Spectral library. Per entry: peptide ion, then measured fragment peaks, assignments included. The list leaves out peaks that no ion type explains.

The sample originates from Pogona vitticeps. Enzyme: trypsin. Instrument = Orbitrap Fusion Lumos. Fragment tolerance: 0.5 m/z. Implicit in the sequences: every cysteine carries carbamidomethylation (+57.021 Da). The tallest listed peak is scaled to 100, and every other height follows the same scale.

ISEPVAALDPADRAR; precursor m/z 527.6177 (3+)
457.6 10 y8^2+
492.8 12 y9^2+
577.9 15 y11^2+
626.5 100 y12^2+
685.5 20 y6
691.1 27 y13^2+
734.7 85 y14^2+
Match probability: 99%